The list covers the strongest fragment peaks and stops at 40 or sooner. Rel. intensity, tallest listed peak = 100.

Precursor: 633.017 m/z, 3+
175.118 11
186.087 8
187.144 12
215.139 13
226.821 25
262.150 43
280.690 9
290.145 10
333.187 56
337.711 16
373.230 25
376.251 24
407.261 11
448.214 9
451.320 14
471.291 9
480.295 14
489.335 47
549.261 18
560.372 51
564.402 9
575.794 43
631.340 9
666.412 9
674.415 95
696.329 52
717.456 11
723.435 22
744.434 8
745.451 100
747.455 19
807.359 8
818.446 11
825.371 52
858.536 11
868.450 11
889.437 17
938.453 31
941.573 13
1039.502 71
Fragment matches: 175.118 [y1 +R], 333.187 [y3 +GT], 448.214 [y4 +D], 549.261 [y5 +T], 696.329 [y6 +F], 825.371 [y7 +E], 938.453 [y8 +L], 1039.502 [y9 +T], 376.251 [b1 +[TMTpro]-A], 489.335 [b2 +I], 560.372 [b3 +A], 674.415 [b4 +N], 745.451 [b5 +A], 858.536 [b6 +I], 807.359 [y7-H2O], 941.573 [b7-H2O], 717.456 [a5], 186.087 [internal AN], 187.144 [internal IT-CO], 215.139 [internal IT]
Candidates:
1. [TMTpro]-AIANAITLEFTDGTR	99%
Modified residues: a TMTpro tag on the N-terminus | Theoretical neutral mass: 1896.0277 Da | Share of listed intensity explained: 67% | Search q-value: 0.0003 | Measured neutral mass: 1896.029 Da | Order taken from the database: G13-T14

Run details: Proteins were cut into peptides with trypsin. Analysis was carried out on Orbitrap Fusion Lumos.